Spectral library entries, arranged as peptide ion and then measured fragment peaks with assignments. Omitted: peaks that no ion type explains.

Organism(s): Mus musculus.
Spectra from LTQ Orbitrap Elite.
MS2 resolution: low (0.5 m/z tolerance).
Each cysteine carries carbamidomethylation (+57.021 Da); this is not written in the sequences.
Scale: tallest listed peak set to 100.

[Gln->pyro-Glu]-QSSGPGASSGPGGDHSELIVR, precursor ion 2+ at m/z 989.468
497.15 56 b6+
550.42 16 b7-H2O+
568.37 75 b7+
590.61 20 y11++
637.45 19 b8-H2O+
705.81 20 y14++
716.69 59 y6+
781.46 15 b10-H2O+
846.92 33 y18++
853.52 79 y7+
953.61 15 b12+
968.55 88 y8+
980.49 50 parent-H2O++
1082.72 25 y10+
1179.71 60 y11+
1236.80 100 y12+
1237.71 53 y12+ 13C
1262.68 19 b15+
1323.88 58 y13+
1410.73 28 y14+
1704.87 16 b19+
Confidence: 0.99

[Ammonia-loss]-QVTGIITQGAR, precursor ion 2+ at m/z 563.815
175.21 5 y1+
303.14 18 y3+
369.14 12 b4+
408.27 4 y8++
431.29 14 y4+
458.97 29 y9++
482.26 63 b5+
483.25 6 b5+ 13C
532.35 68 y5+
533.21 8 y5+ 13C
554.80 33 parent-H2O++
595.37 53 b6+
596.24 6 b6+ 13C
645.45 100 y6+
646.31 14 y6+ 13C
678.40 4 b7-H2O+
696.43 14 b7+
697.47 5 b7+ 13C
824.60 7 b8+
881.50 10 b9+
952.67 4 b10+
Confidence: 0.99